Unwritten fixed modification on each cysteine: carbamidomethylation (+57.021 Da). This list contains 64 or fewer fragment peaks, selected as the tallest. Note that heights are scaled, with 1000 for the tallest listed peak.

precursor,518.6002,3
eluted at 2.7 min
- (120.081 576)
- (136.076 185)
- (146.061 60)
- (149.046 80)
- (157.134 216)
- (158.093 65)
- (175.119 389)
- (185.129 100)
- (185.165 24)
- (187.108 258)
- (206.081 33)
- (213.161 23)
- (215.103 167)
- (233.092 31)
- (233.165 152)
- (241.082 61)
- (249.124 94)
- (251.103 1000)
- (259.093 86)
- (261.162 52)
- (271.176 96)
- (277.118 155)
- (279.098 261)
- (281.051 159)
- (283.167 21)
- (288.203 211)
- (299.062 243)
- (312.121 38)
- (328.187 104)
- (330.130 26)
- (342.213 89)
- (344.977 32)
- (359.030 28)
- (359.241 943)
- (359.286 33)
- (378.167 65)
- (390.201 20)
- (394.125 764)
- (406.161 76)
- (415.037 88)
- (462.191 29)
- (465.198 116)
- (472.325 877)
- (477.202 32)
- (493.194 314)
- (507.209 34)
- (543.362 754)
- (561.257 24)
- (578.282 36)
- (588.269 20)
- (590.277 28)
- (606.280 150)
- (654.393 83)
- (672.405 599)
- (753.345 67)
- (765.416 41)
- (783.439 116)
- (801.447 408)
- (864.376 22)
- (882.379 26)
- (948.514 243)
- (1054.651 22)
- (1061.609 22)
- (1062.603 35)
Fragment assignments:
- 120.081: imm F
- 136.076: imm Y
- 157.134: internal-AI-CO
- 158.093: y1-NH3
- 175.119: y1
- 185.129: internal-AI
- 185.165: internal-VL-CO
- 187.108: internal-DV-CO
- 213.161: internal-VL
- 215.103: internal-DV
- 233.165: internal-LF-CO
- 241.082: internal-EE-H2O
- 249.124: internal-FE-CO
- 251.103: a2
- 259.093: internal-EE
- 261.162: internal-LF
- 271.176: y2-NH3
- 277.118: internal-FE
- 279.098: b2
- 288.203: y2
- 312.121: internal-EEA-H2O
- 328.187: internal-DVL
- 330.130: internal-EEA
- 342.213: y3-NH3
- 359.241: y3
- 378.167: internal-YDV
- 390.201: internal-LFE
- 394.125: b3
- 406.161: internal-FEE
- 465.198: a4
- 472.325: y4
- 477.202: internal-FEEA
- 493.194: b4
- 543.362: y5
- 578.282: a5
- 588.269: b5-H2O
- 606.280: b5
- 654.393: y6-H2O
- 672.405: y6
- 753.345: b6
- 783.439: y7-H2O
- 801.447: y7
- 864.376: b7-H2O
- 948.514: y8
- 1061.609: y9
Putative peptide: DYDVLFEEAIALR [confident]
Modified residues: none | Theoretical neutral mass: 1552.7773 Da | Explained intensity: 91% | Bonds covered: 11 of 12 | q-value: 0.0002 | Species: Helicobacter pylori | Measured neutral mass: 1552.779 Da

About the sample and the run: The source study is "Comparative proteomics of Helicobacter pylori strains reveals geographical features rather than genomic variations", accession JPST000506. Sample details: organism: Helicobacter pylori. The proteins had been digested by trypsin.